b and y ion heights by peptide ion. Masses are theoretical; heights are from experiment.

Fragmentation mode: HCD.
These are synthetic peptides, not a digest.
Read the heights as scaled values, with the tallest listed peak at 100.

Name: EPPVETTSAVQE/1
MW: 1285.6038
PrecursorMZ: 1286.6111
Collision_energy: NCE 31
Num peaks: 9
276.119 38 y2
423.224 97 b4
552.266 33 b5
653.314 25 b6
754.362 25 b7
841.394 35 b8
912.431 95 b9
1011.499 100 b10
1157.568 38 y11

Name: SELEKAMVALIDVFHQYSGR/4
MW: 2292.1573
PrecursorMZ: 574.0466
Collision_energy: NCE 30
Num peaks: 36
175.119 4 y1
217.082 25 b2
232.140 3 y2
319.172 4 y3
330.166 3 b3
374.180 17 y6^2+
395.194 2 b7^2+
407.872 2 y10^3+
444.728 3 b8^2+
447.714 15 y7^2+
459.209 5 b4
482.236 10 y4
497.249 19 y8^2+
554.762 77 y9^2+
610.294 19 y5
611.304 100 y10^2+
612.326 30 y16^3+
655.340 5 y17^3+
658.341 14 b6
667.846 52 y11^2+
693.035 28 y18^3+
703.365 65 y12^2+
736.049 3 y19^3+
747.353 21 y6
752.899 14 y13^2+
789.381 26 b7
818.419 7 y14^2+
853.938 10 y15^2+
888.450 16 b8
894.422 17 y7
917.985 5 y16^2+
959.487 23 b9
993.490 5 y8
1072.571 9 b10
1108.517 8 y9
1221.601 4 y10

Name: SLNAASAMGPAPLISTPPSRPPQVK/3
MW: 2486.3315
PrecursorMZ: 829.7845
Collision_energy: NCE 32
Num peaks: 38
147.113 2 y1
201.123 19 b2
246.181 2 y2
315.166 33 b3
386.203 24 b4
454.769 2 y8^2+
457.241 9 b5
471.293 1 y4
503.296 15 y9^2+
544.273 4 b6
553.819 1 y10^2+
568.345 16 y5
615.310 4 b7
653.878 3 y12^2+
724.446 3 y6
746.350 3 b8
758.946 44 y14^2+
794.464 2 y15^2+
803.372 2 b9
842.991 23 y16^2+
871.502 37 y17^2+
908.531 11 y8
937.022 20 y18^2+
971.461 1 b11
972.540 10 y19^2+
1005.584 100 y9
1016.056 21 y20^2+
1051.575 10 y21^2+
1087.094 3 y22^2+
1106.632 22 y10
1144.115 1 y23^2+
1193.664 50 y11
1306.748 16 y12
1419.832 4 y13
1516.885 24 y14
1587.922 3 y15
1684.974 2 y16
1741.996 2 y17

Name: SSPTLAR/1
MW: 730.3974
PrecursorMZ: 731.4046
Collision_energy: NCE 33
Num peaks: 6
175.119 100 y1
246.156 10 y2
359.240 6 y3
373.172 30 b4
486.256 15 b5
557.341 17 y5

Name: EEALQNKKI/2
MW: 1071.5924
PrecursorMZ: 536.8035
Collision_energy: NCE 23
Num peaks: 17
259.092 45 b2
260.197 30 y2
330.130 24 b3
372.242 6 y6^2+
388.292 8 y3
407.761 74 y7^2+
443.214 8 b4
471.256 100 b8^2+
472.282 31 y8^2+
502.335 24 y4
571.272 8 b5
630.393 34 y5
685.315 5 b6
743.477 27 y6
813.410 9 b7
814.515 56 y7
941.505 12 b8

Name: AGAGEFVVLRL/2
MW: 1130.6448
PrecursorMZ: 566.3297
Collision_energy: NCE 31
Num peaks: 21
129.066 25 b2
132.102 5 y1
200.103 18 b3
257.124 12 b4
288.203 20 y2
373.750 3 y6^2+
386.167 15 b5
401.287 28 y3
438.271 2 y7^2+
500.355 67 y4
500.782 4 b10^2+
533.235 8 b6
599.424 69 y5
632.304 4 b7
731.372 2 b8
746.492 100 y6
875.535 24 y7
932.556 52 y8
1000.557 1 b10
1003.594 9 y9
1060.615 5 y10

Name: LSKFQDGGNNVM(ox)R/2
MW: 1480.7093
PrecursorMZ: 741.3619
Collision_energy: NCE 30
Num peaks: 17
175.119 21 y1
201.123 8 b2
322.154 12 y2
329.218 29 b3
421.223 4 y3
476.287 62 b4
535.266 8 y4
604.345 21 b5
641.304 100 y11^2+
649.309 8 y5
684.820 62 y12^2+
706.330 17 y6
719.372 42 b6
763.352 88 y7
878.378 67 y8
1006.437 75 y9
1153.505 79 y10

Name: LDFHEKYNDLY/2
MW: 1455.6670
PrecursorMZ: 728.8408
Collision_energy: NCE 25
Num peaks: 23
182.081 13 y1
229.118 10 b2
295.165 12 y2
376.187 2 b3
467.227 1 b7^2+
513.246 11 b4
524.248 21 b8^2+
541.251 12 y8^2+
581.762 73 b9^2+
614.785 40 y9^2+
638.304 100 b10^2+
642.288 12 b5
672.299 9 y10^2+
687.298 1 y5
770.383 6 b6
815.393 9 y6
933.446 6 b7
944.436 15 y7
1047.489 13 b8
1081.495 8 y8
1162.516 20 b9
1228.563 2 y9
1275.600 6 b10

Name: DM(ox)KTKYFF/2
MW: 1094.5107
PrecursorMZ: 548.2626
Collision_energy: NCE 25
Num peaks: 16
166.086 36 y1
263.070 29 b2
313.155 37 y2
391.165 6 b3
392.189 3 b6^2+
417.231 6 y6^2+
465.723 64 b7^2+
476.218 4 y3
490.749 100 y7^2+
492.212 6 b4
604.313 9 y4
620.307 13 b5
705.361 27 y5
783.371 21 b6
833.456 53 y6
930.439 20 b7